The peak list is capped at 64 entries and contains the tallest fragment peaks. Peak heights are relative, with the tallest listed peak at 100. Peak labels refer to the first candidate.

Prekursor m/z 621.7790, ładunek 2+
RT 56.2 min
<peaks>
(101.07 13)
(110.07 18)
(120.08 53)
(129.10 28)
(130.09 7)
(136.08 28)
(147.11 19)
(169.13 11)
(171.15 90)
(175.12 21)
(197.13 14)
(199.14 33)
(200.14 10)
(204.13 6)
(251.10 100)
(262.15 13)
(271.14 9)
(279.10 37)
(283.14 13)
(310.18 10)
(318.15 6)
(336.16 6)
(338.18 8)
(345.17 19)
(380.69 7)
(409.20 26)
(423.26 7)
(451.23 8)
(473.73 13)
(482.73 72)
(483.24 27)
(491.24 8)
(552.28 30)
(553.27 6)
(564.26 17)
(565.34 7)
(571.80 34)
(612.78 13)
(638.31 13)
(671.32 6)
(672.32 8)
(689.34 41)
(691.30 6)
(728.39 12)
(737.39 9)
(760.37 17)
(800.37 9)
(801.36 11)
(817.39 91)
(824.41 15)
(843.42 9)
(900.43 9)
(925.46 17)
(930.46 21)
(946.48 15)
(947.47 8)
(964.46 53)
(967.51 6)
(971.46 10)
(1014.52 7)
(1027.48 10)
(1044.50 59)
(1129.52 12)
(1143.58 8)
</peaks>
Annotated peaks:
175.12  y(1) +R
451.23  y(3) +FE
552.28  y(4) +T
689.34  y(5) +H
345.17  y(5)^2
760.37  y(6) +A
380.69  y(6)^2
817.39  y(7) +G
409.20  y(7)^2
964.46  y(8) +F
482.73  y(8)^2
564.26  y(9)^2 +Y
279.10  b(2) +DY
671.32  y(5)-H2O
336.16  y(5)-H2O^2
800.37  y(7)-NH3
473.73  y(8)-H2O^2
251.10  a(2)
612.78  precursor-H2O^2
110.07  imm H
120.08  imm F
136.08  imm Y
Best hit: DYFGAHTFER (high, 99%)
Chemical formula: C57H75N15O17 | Monoisotopic mass: 1241.5465 Da | Bond coverage: 8 of 9
Probably mixed in: IGM[Oxidation]TSVFSAEGK, charge 2, m/z 621.81; its peaks: y(1) 147.11, y(2) 204.13, b(3) 318.15, y(5) 491.24, y(6) 638.31, y(7) 737.39, y(8) 824.41, y(9) 925.46, y(11) 1129.52

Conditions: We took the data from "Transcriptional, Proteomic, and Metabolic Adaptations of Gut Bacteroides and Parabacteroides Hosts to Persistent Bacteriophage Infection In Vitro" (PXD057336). Protease used: trypsin. Instrument: Orbitrap Exploris 480 (fragmentation by HCD).